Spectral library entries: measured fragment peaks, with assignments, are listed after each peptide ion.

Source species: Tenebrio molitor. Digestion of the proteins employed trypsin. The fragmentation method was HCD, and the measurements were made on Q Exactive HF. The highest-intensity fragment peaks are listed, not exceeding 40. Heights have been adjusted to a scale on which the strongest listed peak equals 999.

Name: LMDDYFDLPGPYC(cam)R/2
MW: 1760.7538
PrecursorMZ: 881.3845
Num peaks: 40
120.081 374 F immonium
129.103 115
136.076 198 Y immonium
143.118 96
159.091 105
169.134 204
175.119 206 y1
212.102 99
217.137 227 a2
261.160 96
274.119 593
286.139 153
292.129 471
362.101 85 internal MDD
371.238 81
377.220 129
394.125 97 internal DDY
405.213 610
425.262 262
475.188 84 b4
504.281 133
652.286 88 y5
669.333 83
726.379 195
749.341 999 y6
861.431 276
862.428 476 y7
889.440 80
912.416 144
974.516 91
977.449 207 y8
1003.482 101
1072.448 336
1104.537 208
1124.522 204 y9
1217.623 164
1258.528 638
1357.595 216
1364.688 134
1517.646 87 y12
P(correct): 99%

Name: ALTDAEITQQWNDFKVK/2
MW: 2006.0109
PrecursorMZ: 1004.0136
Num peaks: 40
110.072 162
120.081 146 F immonium
129.103 469 y1-H2O
130.087 142 y1-NH3
136.076 152
138.055 266
147.113 223 y1
157.134 263 a2
168.065 125
175.120 147
185.128 233 b2
190.064 328
204.087 284
262.140 147
302.574 187
303.148 999
331.142 204
340.197 126
368.194 138
388.164 194
417.162 155 internal TDAE
472.242 126 b5
476.273 209
521.344 195 y4
583.278 165 b6-H2O
601.286 247 b6
698.324 129
816.427 925
861.414 144 y14(2+)
936.498 178 y7
952.467 287
1064.548 139 y8
1148.515 189
1167.103 142
1167.585 327
1293.659 446 y10
1308.547 160
1406.754 192 y11
1407.694 121
1676.734 143
P(correct): 99%

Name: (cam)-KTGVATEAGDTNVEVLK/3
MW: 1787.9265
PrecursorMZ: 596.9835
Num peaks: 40
110.072 568
120.081 300
129.102 887 y1-H2O
130.086 350 y1-NH3
136.076 403
141.102 259
147.113 803 y1
159.077 211 internal TG
173.128 347
175.119 223
186.124 314 b1
201.175 471
212.041 339
223.155 803
231.097 230 internal TE
234.145 180
251.150 437
258.145 205 internal TGV
260.197 519 y2
276.019 191
299.172 267 b6-H2O(2+)
329.182 268 internal TGVA
359.266 334 y3
363.692 334 b7-H2O(2+)
434.235 217
443.262 289 b4
488.308 460 y4
514.301 421 b5
587.377 371 y5
615.349 437 b6
701.418 469 y6
726.384 276 b7-H2O
744.389 959 b7
802.471 435 y7
909.389 214
917.495 368 y8
944.473 560
956.501 179 y9-H2O
974.515 999 y9
1045.553 376 y10
P(correct): 90%